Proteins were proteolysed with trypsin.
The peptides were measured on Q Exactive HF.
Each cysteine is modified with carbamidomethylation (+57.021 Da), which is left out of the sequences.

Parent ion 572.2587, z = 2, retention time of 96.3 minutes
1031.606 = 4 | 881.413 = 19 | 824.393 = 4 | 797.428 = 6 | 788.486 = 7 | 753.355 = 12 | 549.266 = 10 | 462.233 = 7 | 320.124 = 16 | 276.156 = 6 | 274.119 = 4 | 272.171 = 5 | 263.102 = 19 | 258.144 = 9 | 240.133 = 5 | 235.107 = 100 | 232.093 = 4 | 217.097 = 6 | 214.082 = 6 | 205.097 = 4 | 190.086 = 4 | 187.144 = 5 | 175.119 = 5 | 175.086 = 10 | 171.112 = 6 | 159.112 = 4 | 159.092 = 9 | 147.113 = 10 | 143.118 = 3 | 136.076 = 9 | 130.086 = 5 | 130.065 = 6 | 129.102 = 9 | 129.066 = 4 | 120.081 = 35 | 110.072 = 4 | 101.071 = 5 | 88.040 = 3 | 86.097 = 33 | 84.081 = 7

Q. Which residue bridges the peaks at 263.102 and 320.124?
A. The spacing of 57.022 matches glycine (G), whose residue mass is 57.021.

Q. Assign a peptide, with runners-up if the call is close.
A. DFGAGFSWEK (confident)

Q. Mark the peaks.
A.
ion	m/z
y1	147.11
y2	276.16
y3	462.23
y4	549.27
y6	753.36
y7	824.39
y8	881.41
b2	263.10
b3	320.12
y1-H2O	129.10
y1-NH3	130.09
y2-H2O	258.14
a1	88.04
a2	235.11
int. GA-CO	101.07
int. GA	129.07
int. FG	205.10
int. SW	274.12
imm K-NH3	84.08
imm F	120.08
imm W	159.09

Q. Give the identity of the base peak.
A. That peak, m/z 235.107, is a2: the first 2 residues (DF), charge 1+, minus CO.

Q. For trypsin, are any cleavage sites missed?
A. Zero missed sites.

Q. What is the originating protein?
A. NAD(P)-binding domain-containing protein (LOC100801140, I1LJY2), residues 423 to 432; number of other genes with the same peptide: 1.

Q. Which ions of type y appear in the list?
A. y1, y2, y3, y4, y6, y7 and y8.